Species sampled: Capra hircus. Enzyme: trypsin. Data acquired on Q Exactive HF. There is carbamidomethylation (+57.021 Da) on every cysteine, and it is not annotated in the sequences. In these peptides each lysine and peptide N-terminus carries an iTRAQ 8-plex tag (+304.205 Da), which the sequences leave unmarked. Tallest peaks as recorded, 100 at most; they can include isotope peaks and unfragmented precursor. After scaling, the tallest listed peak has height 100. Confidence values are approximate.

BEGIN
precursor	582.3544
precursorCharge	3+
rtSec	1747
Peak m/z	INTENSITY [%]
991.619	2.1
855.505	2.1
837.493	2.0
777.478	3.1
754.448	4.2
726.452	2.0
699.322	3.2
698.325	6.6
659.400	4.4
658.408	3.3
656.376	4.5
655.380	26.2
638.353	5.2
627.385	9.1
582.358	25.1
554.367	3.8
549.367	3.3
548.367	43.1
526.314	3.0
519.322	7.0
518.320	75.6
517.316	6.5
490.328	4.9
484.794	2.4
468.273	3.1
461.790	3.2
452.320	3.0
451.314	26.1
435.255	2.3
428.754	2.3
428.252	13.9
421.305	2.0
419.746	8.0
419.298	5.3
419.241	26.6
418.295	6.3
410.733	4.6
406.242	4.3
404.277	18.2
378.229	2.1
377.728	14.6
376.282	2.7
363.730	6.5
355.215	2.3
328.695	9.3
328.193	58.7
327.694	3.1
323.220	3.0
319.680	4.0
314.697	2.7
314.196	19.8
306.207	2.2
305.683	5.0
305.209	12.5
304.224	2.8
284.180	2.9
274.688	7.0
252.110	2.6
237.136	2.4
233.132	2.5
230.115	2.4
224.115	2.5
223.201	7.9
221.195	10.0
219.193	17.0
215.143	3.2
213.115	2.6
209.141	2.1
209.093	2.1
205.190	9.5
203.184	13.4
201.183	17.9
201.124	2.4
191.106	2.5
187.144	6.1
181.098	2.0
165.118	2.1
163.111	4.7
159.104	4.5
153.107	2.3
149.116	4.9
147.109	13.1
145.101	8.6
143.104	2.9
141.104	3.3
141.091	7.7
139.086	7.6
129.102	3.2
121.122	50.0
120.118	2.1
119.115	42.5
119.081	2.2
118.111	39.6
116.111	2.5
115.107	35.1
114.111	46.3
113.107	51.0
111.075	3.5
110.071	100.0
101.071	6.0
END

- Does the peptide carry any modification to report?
  Negative.

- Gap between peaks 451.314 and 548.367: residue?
  The interval measures 97.053 and matches proline (P), residue mass 97.053.

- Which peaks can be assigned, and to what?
  451.31 is y_1 +K, 548.37 is y_2 +P, 274.69 is y_2++, 777.48 is y_4 +TQ, 404.28 is b_1 +V, 518.32 is b_2 +N, 655.38 is b_3 +H, 328.19 is b_3++, 754.45 is b_4 +V, 377.73 is b_4++, 855.51 is b_5 +T, 428.25 is b_5++, 484.79 is b_6++ +L, 659.40 is y_3-NH3, 638.35 is b_3-NH3, 319.68 is b_3-NH3++, 837.49 is b_5-H2O, 419.24 is b_5-H2O++, 526.31 is b_7-H2O++, 376.28 is a_1, 490.33 is a_2, 627.39 is a_3, 726.45 is a_4, 201.12 is int VT, 224.12 is int NH-CO, 230.12 is int TQ, 237.14 is int HV, 252.11 is int NH, 101.07 is imm Q, 110.07 is imm H, 305.21 is intact tag, 113.11 is reporter, 114.11 is reporter, 115.11 is reporter, 116.11 is reporter, 118.11 is reporter, 119.12 is reporter, 120.12 is reporter, 121.12 is reporter, 111.08 is imm H isotope, 328.70 is b_3++ isotope, 378.23 is b_4++ isotope, 419.75 is b_5-H2O++ isotope, 428.75 is b_5++ isotope, 452.32 is y_1 isotope, 519.32 is b_2 isotope, 549.37 is y_2 isotope

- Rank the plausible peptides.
  VNHVTLTQPK (99%)